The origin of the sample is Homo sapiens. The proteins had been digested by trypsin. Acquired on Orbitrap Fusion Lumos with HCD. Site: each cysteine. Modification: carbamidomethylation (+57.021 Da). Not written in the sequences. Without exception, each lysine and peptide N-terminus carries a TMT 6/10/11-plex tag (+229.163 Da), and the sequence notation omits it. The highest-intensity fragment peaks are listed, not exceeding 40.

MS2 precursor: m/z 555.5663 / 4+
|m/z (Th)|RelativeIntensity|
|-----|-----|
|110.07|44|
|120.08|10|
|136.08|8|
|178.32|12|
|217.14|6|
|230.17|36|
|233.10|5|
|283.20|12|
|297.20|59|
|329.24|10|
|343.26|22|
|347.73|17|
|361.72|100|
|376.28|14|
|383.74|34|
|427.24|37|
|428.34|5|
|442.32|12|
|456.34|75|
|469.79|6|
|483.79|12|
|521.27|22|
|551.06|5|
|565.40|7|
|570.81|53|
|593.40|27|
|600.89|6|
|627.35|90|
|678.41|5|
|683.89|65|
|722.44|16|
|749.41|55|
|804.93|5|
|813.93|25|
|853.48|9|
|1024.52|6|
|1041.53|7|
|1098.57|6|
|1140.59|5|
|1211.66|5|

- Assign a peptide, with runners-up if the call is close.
  LLHEMILVCDAYRK 0.99

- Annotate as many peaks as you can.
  [(376.28, "y1"), (383.74, "y4++"), (1041.53, "y6"), (521.27, "y6++"), (570.81, "y7++"), (627.35, "y8++"), (683.89, "y9++"), (749.41, "y10++"), (813.93, "y11++"), (343.26, "b1"), (456.34, "b2"), (593.40, "b3"), (297.20, "b3++"), (722.44, "b4"), (361.72, "b4++"), (853.48, "b5"), (427.24, "b5++"), (483.79, "b6++"), (678.41, "y3-NH3"), (1024.52, "y6-NH3"), (804.93, "y11-H2O++"), (428.34, "a2"), (565.40, "a3"), (551.06, "prec-H2O++++"), (110.07, "imm(H)"), (136.08, "imm(Y)"), (230.17, "cleaved tag")]

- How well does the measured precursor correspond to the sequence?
  By calculation the m/z is 555.5666, which means an error of -0.5 ppm.

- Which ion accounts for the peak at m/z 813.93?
  The peak at m/z 813.93 is y11++: the last 11 residues (EMILVCDAYRK), charge 2+.

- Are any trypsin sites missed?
  Total missed: 1 (after R13).

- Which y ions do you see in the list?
  y1, y4, y6, y7, y8, y9, y10 and y11.